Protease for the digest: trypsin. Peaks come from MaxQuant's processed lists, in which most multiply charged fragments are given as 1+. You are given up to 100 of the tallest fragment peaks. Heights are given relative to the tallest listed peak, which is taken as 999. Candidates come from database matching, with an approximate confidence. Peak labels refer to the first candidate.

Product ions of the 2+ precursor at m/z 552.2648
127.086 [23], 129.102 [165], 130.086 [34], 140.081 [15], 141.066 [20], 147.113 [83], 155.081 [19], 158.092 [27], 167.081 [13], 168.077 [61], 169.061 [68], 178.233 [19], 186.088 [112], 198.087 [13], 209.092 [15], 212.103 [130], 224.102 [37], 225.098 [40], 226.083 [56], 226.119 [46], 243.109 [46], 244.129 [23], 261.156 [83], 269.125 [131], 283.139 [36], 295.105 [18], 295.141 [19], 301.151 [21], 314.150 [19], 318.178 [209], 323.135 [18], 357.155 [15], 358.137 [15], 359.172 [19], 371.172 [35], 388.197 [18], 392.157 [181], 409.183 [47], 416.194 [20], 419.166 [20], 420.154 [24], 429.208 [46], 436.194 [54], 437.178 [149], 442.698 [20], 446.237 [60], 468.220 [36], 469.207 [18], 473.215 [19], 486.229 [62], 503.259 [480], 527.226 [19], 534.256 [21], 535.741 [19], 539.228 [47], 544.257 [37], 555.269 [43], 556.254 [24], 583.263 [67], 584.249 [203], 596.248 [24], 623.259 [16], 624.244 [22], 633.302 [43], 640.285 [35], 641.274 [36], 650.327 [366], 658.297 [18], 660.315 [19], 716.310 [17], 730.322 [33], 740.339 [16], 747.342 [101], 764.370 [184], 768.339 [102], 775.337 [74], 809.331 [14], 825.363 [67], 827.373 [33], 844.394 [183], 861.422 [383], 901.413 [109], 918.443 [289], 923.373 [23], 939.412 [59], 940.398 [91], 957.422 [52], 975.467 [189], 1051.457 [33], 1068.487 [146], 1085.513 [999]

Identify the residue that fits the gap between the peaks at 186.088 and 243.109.
The separation is 57.021, consistent with glycine (G) at residue mass 57.021.

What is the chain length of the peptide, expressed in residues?
Residues: 11.

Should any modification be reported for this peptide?
No modifications to list.

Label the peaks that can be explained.
127.086 (internal GP-CO); 129.102 (y1-H2O); 130.086 (y1-NH3); 147.113 (y1); 155.081 (internal GP); 158.092 (a2); 168.077 (b2-H2O); 169.061 (b2-NH3); 186.088 (b2); 212.103 (internal PN); 225.098 (b3-H2O); 226.083 (b3-NH3); 243.109 (b3); 244.129 (y2-NH3); 261.156 (y2); 269.125 (internal GPN); 301.151 (y3-NH3); 318.178 (y3); 323.135 (b4-NH3); 357.155 (internal GQGN); 359.172 (internal PNF); 416.194 (internal GPNF); 429.208 (y4-NH3); 436.194 (b5-H2O); 437.178 (b5-NH3); 446.237 (y4); 486.229 (y5-NH3); 503.259 (y5); 583.263 (b6-H2O); 584.249 (b6-NH3); 633.302 (y6-NH3); 640.285 (b7-H2O); 641.274 (b7-NH3); 650.327 (y6); 658.297 (b7); 747.342 (y7-NH3); 764.370 (y7); 768.339 (b8-H2O); 825.363 (b9-H2O); 844.394 (y8-NH3); 861.422 (y8); 901.413 (y9-NH3); 918.443 (y9); 939.412 (b10-H2O); 940.398 (b10-NH3); 957.422 (b10); 975.467 (y10)

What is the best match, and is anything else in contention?
QGGPNFGQGNK - 0.99

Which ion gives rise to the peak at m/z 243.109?
Assignment for m/z 243.109: b3, i.e. the first 3 residues (QGG), charge 1+.

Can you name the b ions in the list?
b2, b3, b7 and b10.

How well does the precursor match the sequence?
The deviation from the calculated m/z of 552.2651 is -0.5 ppm.